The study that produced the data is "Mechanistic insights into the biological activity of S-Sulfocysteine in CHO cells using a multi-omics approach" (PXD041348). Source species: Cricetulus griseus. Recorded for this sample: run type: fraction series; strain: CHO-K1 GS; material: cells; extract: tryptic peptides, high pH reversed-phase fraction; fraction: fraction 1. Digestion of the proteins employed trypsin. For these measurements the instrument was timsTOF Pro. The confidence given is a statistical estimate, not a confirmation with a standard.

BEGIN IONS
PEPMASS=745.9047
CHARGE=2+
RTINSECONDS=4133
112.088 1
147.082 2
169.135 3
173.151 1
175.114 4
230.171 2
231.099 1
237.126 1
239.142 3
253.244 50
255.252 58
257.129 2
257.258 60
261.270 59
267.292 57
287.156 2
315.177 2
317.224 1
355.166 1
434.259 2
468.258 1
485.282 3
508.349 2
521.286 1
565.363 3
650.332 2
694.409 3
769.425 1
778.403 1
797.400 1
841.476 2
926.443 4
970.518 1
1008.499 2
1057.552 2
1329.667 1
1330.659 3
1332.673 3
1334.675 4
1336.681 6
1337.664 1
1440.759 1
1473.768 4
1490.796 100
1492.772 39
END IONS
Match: [TMTpro]-ESEFEGGK[TMTpro], probability 90%
Formula: C53[13C]14H105N11[15N]4O22
Precursor error: +2.6 ppm
Intensity explained: 24%
Bonds covered: 5 of 7
Precursor neutral mass: 1489.795 Da
Peaks accounted for: [(434.259, "b1"), (521.286, "b2"), (565.363, "y3"), (650.332, "b3"), (694.409, "y4"), (797.400, "b4"), (841.476, "y5"), (926.443, "b5"), (970.518, "y6"), (1057.552, "y7"), (1490.796, "precursor")]